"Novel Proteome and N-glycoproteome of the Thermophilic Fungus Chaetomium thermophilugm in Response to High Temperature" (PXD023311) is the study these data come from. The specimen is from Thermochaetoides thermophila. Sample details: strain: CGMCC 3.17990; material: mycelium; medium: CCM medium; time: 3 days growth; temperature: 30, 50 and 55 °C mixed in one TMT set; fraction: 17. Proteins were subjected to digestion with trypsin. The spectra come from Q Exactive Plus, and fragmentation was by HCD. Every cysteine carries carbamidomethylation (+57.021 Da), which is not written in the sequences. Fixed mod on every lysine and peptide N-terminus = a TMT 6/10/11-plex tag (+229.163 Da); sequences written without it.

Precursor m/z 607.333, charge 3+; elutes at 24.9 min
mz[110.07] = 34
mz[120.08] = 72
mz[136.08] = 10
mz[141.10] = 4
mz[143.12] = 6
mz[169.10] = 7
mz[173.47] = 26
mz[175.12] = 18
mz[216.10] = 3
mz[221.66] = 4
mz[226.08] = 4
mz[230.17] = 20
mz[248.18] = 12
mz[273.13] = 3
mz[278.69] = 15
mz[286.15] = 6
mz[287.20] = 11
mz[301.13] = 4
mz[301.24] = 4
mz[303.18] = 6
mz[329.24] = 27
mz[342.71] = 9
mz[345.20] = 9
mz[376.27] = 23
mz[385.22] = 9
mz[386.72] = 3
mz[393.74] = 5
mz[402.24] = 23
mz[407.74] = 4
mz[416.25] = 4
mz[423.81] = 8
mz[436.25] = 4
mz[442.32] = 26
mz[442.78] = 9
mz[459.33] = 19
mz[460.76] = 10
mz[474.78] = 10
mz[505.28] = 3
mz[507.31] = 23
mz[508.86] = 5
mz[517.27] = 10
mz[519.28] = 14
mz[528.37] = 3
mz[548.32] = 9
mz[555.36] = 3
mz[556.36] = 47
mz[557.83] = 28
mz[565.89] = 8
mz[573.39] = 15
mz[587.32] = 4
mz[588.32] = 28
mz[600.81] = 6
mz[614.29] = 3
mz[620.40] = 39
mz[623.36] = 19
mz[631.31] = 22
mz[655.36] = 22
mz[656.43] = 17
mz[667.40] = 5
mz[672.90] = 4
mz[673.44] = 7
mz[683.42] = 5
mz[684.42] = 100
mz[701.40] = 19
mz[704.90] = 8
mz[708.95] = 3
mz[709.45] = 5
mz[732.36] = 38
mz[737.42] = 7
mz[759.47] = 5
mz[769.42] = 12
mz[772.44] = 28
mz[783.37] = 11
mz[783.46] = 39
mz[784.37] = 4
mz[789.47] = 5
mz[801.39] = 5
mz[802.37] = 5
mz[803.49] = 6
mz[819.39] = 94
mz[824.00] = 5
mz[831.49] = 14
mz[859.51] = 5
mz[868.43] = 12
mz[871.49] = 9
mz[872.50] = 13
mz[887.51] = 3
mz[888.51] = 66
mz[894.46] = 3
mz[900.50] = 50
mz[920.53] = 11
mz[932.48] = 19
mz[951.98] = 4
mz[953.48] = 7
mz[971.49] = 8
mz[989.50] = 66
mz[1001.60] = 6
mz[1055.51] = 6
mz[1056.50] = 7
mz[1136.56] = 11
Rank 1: VLNQFGLSTNDVQR (99%)
Mods: only the fixed ones | Chemical formula: C76[13C]4H131N22[15N]O25 | Theoretical neutral mass: 1818.9791 Da | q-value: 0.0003 | Protein: acetyl-CoA C-acyltransferase (CTHT_0045020, G0S994) | Position in protein: 322-335 | Organism: Chaetomium thermophilum | Observed mass: 1818.977 Da
Peak assignments: 684.42 [b4], 819.39 [y7], 120.08 [F immonium], 888.51 [b6], 989.50 [y9], 556.36 [b3], 732.36 [y6], 329.24 [b1], 442.32 [b2], 402.24 [y3], 631.31 [y5], 230.17 [intact tag], 932.48 [y8], 175.12 [y1], 656.43 [a4], 831.49 [b5], 1136.56 [y10], 517.27 [y4], 871.49 [b6-NH3], 971.49 [y9-H2O], 303.18 [y2], 286.15 [y2-NH3], 803.49 [a5], 1001.60 [b7], 802.37 [y7-NH3], 667.40 [b4-NH3], 801.39 [y7-H2O], 301.24 [a1], 528.37 [a3], 614.29 [y5-NH3], 216.10 [int TN]